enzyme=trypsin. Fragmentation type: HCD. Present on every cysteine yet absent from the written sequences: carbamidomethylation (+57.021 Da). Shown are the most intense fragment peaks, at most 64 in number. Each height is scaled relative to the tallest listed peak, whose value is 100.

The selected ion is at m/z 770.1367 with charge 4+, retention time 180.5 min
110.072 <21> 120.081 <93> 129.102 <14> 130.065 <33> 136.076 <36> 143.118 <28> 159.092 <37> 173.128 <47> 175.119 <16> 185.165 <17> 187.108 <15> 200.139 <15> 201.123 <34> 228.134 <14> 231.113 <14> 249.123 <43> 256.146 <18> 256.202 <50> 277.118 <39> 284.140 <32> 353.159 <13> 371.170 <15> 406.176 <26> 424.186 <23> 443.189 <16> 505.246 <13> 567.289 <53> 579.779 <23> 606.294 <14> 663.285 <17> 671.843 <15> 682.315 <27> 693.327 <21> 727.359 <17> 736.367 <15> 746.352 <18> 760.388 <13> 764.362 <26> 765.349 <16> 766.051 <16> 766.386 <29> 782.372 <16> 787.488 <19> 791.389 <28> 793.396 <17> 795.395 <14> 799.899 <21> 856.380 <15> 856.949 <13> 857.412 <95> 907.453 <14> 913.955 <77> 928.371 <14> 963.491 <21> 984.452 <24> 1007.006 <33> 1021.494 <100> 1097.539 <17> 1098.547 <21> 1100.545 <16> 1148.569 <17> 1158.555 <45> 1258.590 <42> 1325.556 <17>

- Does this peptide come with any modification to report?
  Affirmative: deamidation on N22.

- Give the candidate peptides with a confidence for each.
  EFFVTSAPWSVIDQQAIHPELN(deam)GATYR
Estimated probability: 99%

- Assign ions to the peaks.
  - 1021.49: y(9)
- 857.41: y(15)²⁺
- 120.08: imm F
- 913.96: y(16)²⁺
- 567.29: y(5)
- 173.13: int VT-CO
- 1158.56: y(10)
- 249.12: a(2)
- 277.12: b(2)
- 159.09: imm W
- 136.08: imm Y
- 201.12: int VT
- 1007.01: y(18)²⁺
- 284.14: int PW
- 766.39: y(20)³⁺ iso1
- 791.39: y(14)-NH3²⁺
- 682.32: y(6)
- 764.36: b(7)-H2O
- 406.18: b(3)-H2O
- 579.78: y(10)²⁺
- 424.19: b(3)
- 110.07: imm H
- 799.90: y(14)²⁺
- 693.33: b(6)-H2O
- 963.49: y(17)²⁺
- 256.15: int PW-CO
- 727.36: y(13)-NH3²⁺
- 1148.57: y(20)²⁺
- 782.37: b(7)
- 175.12: y(1)
- 766.05: y(20)³⁺
- 443.19: int DQQA
- 671.84: y(12)²⁺
- 187.11: int SV
- 371.17: int PWS
- 606.29: b(5)-H2O
- 795.40: y(7)
- 505.25: b(4)-H2O
- 353.16: int PWS-H2O

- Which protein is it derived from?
  C-terminal-binding protein 2 (CTBP2, P56545), residues 360 to 386.